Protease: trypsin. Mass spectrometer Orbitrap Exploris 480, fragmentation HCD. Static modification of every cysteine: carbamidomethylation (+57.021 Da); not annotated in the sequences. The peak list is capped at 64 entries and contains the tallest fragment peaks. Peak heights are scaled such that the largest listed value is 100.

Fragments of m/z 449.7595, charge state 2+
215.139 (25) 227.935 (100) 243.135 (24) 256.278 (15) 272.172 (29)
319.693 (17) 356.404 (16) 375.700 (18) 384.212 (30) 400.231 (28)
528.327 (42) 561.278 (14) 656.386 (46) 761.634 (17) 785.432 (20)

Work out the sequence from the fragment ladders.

The neutral mass is 897.504 Da for the 2+ precursor at m/z 449.7595.

y ladder, read from the C-terminal end, beginning with water plus a proton (19.018):
y2 272.172: +253.154 = perhaps P + R (order unknown)
y3 400.231: +128.059 = Q
y4 528.327: +128.096 = K
y5 656.386: +128.059 = Q
y6 785.432: +129.046 = E
Between the last y ion and the whole peptide (MH+): 113.08 = L/I

These steps get as far as LEQKQ<253.154>, leaving the gaps open. I and L are not distinguished.

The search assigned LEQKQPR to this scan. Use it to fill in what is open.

PR accounts for the 253.154 gap (calc. 253.154).
Total: 897.503 Da calculated, 897.504 Da from the precursor.

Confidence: high, 99%
Ion assignments:
- 272.172: y(2) +PR
- 400.231: y(3) +Q
- 528.327: y(4) +K
- 656.386: y(5) +Q
- 785.432: y(6) +E
- 243.135: b(2) +LE
- 384.212: y(6)-18^2
- 215.139: a(2)